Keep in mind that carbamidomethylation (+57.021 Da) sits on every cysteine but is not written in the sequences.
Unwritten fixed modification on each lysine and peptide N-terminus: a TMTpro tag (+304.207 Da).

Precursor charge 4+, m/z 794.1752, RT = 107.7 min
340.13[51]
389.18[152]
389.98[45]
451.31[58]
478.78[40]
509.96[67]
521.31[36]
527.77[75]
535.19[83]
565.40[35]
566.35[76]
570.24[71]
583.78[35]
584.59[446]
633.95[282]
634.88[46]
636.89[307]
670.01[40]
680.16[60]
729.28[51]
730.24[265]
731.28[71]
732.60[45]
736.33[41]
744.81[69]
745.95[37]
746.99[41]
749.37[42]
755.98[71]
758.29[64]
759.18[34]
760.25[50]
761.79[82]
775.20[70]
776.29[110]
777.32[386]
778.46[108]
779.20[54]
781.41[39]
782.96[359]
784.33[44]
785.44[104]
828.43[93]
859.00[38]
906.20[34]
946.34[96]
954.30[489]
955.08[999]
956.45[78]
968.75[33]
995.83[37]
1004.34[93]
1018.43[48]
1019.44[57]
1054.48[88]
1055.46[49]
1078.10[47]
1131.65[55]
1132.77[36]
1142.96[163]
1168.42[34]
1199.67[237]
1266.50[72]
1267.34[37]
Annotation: 451.31 y1 +K | 565.40 y2 +N | 777.32 y4 +PD | 389.18 y4++ | 1019.44 y6 +EL | 906.20 y13++ | 954.30 y14++ +P | 636.89 y14+++ | 1004.34 y15++ +V | 782.96 y18+++ +PEI | 828.43 b4 | 1054.48 b6 +PE | 1266.50 b8 +IV | 633.95 b8++ | 1078.10 b16++ | 1142.96 b17++ +E | 956.45 b6-H3PO4 | 730.24 b4-H3PO4 or b11-H3PO4++ | 778.46 y4 M+1 | 1055.46 b6 M+1 | 1267.34 b8 M+1
Top hit: ENS(ph)LPEIVPPPFHTVLELPDNK, 99%
Mods: phosphorylation on S3 | Elemental formula: C130[13C]14H228N29[15N]4O44P | Error: +0.3 ppm | Matched intensity: 45% | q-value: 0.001 | Taxon: Mus musculus | Observed mass: 3172.672 Da | Termini: one end was not made by the enzyme | Order not shown by the fragments: E1-L4, P5-E6, P10-L16, P19-D20

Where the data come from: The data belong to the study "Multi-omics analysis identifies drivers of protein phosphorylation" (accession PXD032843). This sample is of Mus musculus origin. The sample: strain: Collaborative Cross strains (mixed in multiplex); material: kidney; treatment: fasted 6 hours; extract: Fe-NTA phosphopeptide enrichment; multiplexed samples: male and female mice of 58 Collaborative Cross strains plus pooled reference. Enzyme: Lys-C. Peptide fragmentation: CID. Expect fragment mass errors of up to 0.5 m/z.